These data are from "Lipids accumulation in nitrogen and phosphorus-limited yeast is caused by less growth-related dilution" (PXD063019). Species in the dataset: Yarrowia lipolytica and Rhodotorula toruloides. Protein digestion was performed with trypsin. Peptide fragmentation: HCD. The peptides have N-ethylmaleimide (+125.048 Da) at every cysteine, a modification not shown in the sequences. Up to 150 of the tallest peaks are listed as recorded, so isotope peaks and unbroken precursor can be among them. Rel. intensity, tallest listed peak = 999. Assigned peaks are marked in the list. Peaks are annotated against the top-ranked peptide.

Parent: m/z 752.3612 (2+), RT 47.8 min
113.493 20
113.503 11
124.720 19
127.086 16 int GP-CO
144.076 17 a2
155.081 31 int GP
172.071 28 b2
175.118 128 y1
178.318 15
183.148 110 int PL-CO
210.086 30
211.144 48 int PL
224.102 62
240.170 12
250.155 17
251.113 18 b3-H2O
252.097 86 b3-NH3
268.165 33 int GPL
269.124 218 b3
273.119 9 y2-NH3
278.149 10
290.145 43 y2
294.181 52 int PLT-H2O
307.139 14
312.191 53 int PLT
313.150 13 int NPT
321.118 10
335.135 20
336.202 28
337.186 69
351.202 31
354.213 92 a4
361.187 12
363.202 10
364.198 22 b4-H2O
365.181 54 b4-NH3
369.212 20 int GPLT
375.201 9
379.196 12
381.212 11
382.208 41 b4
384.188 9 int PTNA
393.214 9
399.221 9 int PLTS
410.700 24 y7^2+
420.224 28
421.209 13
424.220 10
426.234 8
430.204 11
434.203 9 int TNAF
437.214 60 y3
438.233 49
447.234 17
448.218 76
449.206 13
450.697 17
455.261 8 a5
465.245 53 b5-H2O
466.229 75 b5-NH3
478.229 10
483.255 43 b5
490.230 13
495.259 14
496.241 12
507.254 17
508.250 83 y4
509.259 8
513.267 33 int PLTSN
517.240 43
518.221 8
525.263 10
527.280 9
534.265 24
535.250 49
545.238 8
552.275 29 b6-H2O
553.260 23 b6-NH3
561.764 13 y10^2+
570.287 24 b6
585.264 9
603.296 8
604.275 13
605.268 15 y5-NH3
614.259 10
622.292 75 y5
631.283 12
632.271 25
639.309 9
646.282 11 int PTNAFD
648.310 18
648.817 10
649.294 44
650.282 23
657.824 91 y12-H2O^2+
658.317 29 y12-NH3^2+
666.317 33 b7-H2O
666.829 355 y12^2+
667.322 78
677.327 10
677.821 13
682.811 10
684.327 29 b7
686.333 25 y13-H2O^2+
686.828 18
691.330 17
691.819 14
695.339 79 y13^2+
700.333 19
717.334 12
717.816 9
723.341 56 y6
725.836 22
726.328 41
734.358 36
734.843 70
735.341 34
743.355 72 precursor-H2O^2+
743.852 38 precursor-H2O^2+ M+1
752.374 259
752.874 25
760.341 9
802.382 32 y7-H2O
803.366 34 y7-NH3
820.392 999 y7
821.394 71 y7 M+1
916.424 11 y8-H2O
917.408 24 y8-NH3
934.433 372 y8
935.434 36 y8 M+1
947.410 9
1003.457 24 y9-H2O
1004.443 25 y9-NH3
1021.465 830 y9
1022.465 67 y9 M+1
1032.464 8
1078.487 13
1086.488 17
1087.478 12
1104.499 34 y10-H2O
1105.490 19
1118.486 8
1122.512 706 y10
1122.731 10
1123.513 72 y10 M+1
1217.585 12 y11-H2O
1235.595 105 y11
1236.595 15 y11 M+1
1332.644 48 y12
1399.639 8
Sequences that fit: {"NGPLTSNPTNAFDR": "99%"}
Modifications: none
Monoisotopic mass: 1502.7114 Da
Error: -2.3 ppm
Share of listed intensity explained: 76%
Cleavages seen: 13 of 13
Precursor neutral mass: 1502.708 Da
Order not fixed by the main ion series: none